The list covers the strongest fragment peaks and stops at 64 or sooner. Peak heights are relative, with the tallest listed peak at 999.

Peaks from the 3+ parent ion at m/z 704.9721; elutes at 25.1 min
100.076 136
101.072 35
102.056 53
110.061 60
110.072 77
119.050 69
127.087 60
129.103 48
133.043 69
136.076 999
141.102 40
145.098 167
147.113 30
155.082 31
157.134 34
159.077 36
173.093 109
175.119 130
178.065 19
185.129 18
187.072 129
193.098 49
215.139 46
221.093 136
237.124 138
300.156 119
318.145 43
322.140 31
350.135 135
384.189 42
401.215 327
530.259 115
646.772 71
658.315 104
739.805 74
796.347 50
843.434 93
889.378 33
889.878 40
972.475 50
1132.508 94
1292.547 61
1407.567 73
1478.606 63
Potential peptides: {"ATYGELADC[Carbamidomethyl]C[Carbamidomethyl]EK[Carbamidomethyl]QEPER": "highly likely, 90%"}
Mods: carbamidomethylation on C9, carbamidomethylation on C10 and carbamidomethylation on K12
Molecular formula: C85H133N25O34S2
Calculated mass: 2111.8888 Da
Intensity explained: 83%
Measured neutral mass: 2111.894 Da
Fragment ions:
imm. Y	136.08
y3	401.22
a2	145.10
internal-YG	221.09
internal-YGE	350.14
y1	175.12
internal-GE	187.07
internal-GEL	300.16
y4	530.26
b2	173.09
y5	658.32
y8	1132.51
y6	843.43
y11(2+)	739.81
y10	1407.57
y9(2+)	646.77
imm. C(cam)	133.04
y11	1478.61
y9	1292.55
imm. E	102.06
y7	972.48
y12(2+)	796.35
internal-YG-CO	193.10
b3-H2O	318.15
y3-NH3	384.19
y14(2+) M+1	889.88
internal-GE-CO	159.08
imm. Q	101.07
internal-LA-CO	157.13
y14(2+)	889.38
internal-TYG	322.14
b2-H2O	155.08
internal-LA	185.13

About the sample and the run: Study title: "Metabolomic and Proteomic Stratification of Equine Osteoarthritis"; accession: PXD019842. Species sampled: Equus caballus. The sample: material: synovial fluid; extract: native (no depletion). The proteins had been digested by trypsin. The instrument in this experiment was Q Exactive.